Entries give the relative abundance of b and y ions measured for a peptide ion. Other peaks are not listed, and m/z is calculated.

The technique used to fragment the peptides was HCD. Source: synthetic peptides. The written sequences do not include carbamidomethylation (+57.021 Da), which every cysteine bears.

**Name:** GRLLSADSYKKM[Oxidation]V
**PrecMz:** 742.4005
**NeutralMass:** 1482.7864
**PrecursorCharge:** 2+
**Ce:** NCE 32
peak  m/z  RA [%]  Annotation
1  265.122  31  y2+
2  393.217  48  y3+
3  610.343  90  b11++
4  683.861  45  b12++
5  713.394  60  b7+
6  771.407  12  y6+
7  800.426  26  b8+
8  963.489  79  b9+
9  1091.584  100  b10+
10  1219.679  36  b11+
END

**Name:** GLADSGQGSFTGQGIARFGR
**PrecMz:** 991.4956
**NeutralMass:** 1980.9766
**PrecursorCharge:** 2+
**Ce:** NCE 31
peak  m/z  RA [%]  Annotation
1  171.113  4  b2+
2  175.119  6  y1+
3  232.140  3  y2+
4  242.150  1  b3+
5  357.177  5  b4+
6  379.209  4  y3+
7  677.355  1  y13++
8  813.411  100  y16++
9  870.924  5  y17++
10  906.443  4  y18++
11  961.533  1  y9+
END

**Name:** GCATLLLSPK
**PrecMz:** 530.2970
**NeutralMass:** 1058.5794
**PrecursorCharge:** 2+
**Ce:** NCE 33
peak  m/z  RA [%]  Annotation
1  147.113  9  y1+
2  218.059  54  b2+
3  244.166  48  y2+
4  289.096  11  b3+
5  331.198  59  y3+
6  390.144  5  b4+
7  444.282  17  y4+
8  501.786  3  y9++
9  503.228  2  b5+
10  557.366  26  y5+
11  616.312  2  b6+
12  670.450  30  y6+
13  771.497  62  y7+
14  842.535  100  y8+
END

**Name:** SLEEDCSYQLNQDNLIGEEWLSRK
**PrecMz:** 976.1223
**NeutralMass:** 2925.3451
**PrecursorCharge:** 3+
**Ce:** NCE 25
peak  m/z  RA [%]  Annotation
1  147.113  5  y1+
2  201.123  100  b2+
3  303.214  3  y2+
4  330.166  45  b3+
5  390.246  11  y3+
6  409.730  5  y6++
7  459.209  20  b4+
8  502.762  53  y8++
9  503.330  7  y4+
10  559.304  29  y9++
11  574.235  19  b5+
12  615.846  4  y10++
13  672.867  9  y11++
14  689.409  13  y5+
15  730.381  14  y12++
16  734.266  8  b6+
17  794.410  16  y13++
18  818.452  9  y6+
19  821.298  6  b7+
20  851.431  84  y14++
21  907.973  68  y15++
22  972.003  73  y16++
23  984.362  6  b8+
24  1004.516  39  y8+
25  1053.534  52  y17++
26  1097.050  71  y18++
27  1112.420  6  b9+
28  1117.600  14  y9+
29  1177.066  72  y19++
30  1234.579  81  y20++
31  1299.100  82  y21++
32  1344.727  10  y11+
33  1363.622  92  y22++
34  1459.754  3  y12+
END

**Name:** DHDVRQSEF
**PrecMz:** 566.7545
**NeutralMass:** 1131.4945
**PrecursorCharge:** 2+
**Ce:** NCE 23
peak  m/z  RA [%]  Annotation
1  166.086  9  y1+
2  253.093  52  b2+
3  295.129  2  y2+
4  368.120  16  b3+
5  376.178  2  b6++
6  382.161  2  y3+
7  419.694  5  b7++
8  440.712  1  y7++
9  467.188  7  b4+
10  484.215  100  b8++
11  509.241  33  y8++
12  510.219  3  y4+
13  623.290  3  b5+
14  666.321  7  y5+
15  751.348  2  b6+
16  765.389  10  y6+
17  838.380  3  b7+
18  880.416  29  y7+
19  967.423  5  b8+
END

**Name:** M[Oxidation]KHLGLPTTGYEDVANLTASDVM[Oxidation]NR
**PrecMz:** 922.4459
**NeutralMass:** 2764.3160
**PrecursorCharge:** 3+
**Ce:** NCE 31
peak  m/z  RA [%]  Annotation
1  175.119  9  y1+
2  276.138  7  b2+
3  289.162  5  y2+
4  413.197  4  b3+
5  436.197  8  y3+
6  455.208  2  y8++
7  498.271  3  b9++
8  526.281  9  b4+
9  526.781  5  b10++
10  535.266  18  y4+
11  583.302  3  b5+
12  608.313  9  b11++
13  650.293  15  y5+
14  672.834  13  b12++
15  696.386  39  b6+
16  730.348  56  b13++
17  737.325  41  y6+
18  779.882  27  b14++
19  808.362  53  y7+
20  815.401  24  b15++
21  872.422  24  b16++
22  894.487  6  b8+
23  909.409  100  y8+
24  928.964  19  b17++
25  979.488  3  b18++
26  1022.494  27  y9+
27  1052.556  5  b10+
28  1120.529  6  y21++
29  1136.536  28  y10+
30  1207.574  30  y11+
31  1215.619  5  b11+
32  1306.642  5  y12+
33  1421.669  5  y13+
34  1459.689  5  b13+
35  1629.794  3  b15+
END

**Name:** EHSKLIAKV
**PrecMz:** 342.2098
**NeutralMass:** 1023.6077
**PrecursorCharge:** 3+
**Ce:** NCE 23
peak  m/z  RA [%]  Annotation
1  118.086  16  y1+
2  246.181  20  y2+
3  267.109  21  b2+
4  317.218  33  y3+
5  379.760  15  y7++
6  430.302  22  y4+
7  448.290  9  y8++
8  454.272  100  b8++
9  543.386  12  y5+
END

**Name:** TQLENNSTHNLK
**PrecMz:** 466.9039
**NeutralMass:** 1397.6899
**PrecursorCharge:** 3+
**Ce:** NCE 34
peak  m/z  RA [%]  Annotation
1  147.113  81  y1+
2  230.114  100  b2+
3  260.197  18  y2+
4  350.193  18  y6++
5  374.240  25  y3+
6  407.214  13  y7++
7  464.236  53  y8++
8  511.299  28  y4+
9  528.757  29  y9++
10  585.299  48  y10++
11  612.346  32  y5+
12  699.378  44  y6+
13  813.421  25  y7+
14  927.464  43  y8+
END

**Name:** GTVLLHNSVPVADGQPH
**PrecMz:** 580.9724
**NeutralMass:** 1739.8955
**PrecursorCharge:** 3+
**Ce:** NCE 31
peak  m/z  RA [%]  Annotation
1  156.077  40  y1+
2  159.076  7  b2+
3  253.130  95  y2+
4  258.145  4  b3+
5  312.640  1  y6++
6  371.229  6  b4+
7  381.188  1  y3+
8  410.701  100  y8++
9  411.727  5  b8++
10  438.210  19  y4+
11  461.261  2  b9++
12  484.313  3  b5+
13  509.788  6  b10++
14  553.237  23  y5+
15  621.372  10  b6+
16  624.274  81  y6+
17  629.302  1  y12++
18  723.342  24  y7+
19  735.415  11  b7+
20  820.395  78  y8+
21  822.447  38  b8+
22  921.515  31  b9+
23  1117.636  1  b11+
END

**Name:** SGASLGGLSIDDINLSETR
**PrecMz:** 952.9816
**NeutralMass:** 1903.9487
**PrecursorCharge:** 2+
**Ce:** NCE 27
peak  m/z  RA [%]  Annotation
1  175.119  13  y1+
2  276.167  9  y2+
3  492.241  19  y4+
4  530.257  17  b7+
5  643.341  18  b8+
6  719.368  18  y6+
7  745.378  10  y14++
8  801.920  11  y15++
9  832.452  23  y7+
10  947.479  19  y8+
11  1062.506  50  y9+
12  1175.590  35  y10+
13  1262.622  100  y11+
14  1375.706  23  y12+
15  1432.728  39  y13+
16  1489.749  54  y14+
END